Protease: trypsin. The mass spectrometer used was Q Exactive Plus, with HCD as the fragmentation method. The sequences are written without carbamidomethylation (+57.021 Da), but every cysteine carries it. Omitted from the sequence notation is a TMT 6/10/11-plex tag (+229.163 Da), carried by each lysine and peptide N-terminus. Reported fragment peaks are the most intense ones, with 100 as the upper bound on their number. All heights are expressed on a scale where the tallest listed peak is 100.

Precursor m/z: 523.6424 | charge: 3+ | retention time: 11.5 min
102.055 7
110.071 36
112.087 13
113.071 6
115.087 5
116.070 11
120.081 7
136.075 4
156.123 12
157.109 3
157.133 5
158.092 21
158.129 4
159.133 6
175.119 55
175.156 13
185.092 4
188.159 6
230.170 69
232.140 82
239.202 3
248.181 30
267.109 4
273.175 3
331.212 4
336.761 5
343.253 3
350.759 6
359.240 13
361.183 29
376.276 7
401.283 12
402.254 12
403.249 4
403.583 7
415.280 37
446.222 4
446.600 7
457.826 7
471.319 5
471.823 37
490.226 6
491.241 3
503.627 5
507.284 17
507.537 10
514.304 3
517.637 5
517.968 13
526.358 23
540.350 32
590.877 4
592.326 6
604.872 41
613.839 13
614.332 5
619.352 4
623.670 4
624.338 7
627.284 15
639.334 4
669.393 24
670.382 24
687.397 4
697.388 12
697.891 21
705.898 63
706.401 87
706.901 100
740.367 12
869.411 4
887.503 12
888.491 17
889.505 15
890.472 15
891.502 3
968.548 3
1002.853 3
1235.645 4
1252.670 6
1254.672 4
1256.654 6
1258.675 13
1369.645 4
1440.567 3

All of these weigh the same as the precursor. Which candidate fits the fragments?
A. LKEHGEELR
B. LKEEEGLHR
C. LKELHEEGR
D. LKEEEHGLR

C
b and y ions that find a matching peak: 7 for A, 7 for B, 15 for C and 7 for D.

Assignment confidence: secure
Explained peaks:
175.119: y1
232.140: y2
361.183: y3
490.226: y4
627.284: y5
740.367: y6
869.411: y7
613.839: y8²⁺
343.253: b1
350.759: b2²⁺
415.280: b3²⁺
471.823: b4²⁺
540.350: b5²⁺
604.872: b6²⁺
669.393: b7²⁺
157.109: y1-H2O
158.092: y1-NH3
517.637: precursor-H2O³⁺
517.968: precursor-NH3³⁺
102.055: Imm-E
110.071: Imm-H
112.087: Imm-R-NH3
230.170: tag ion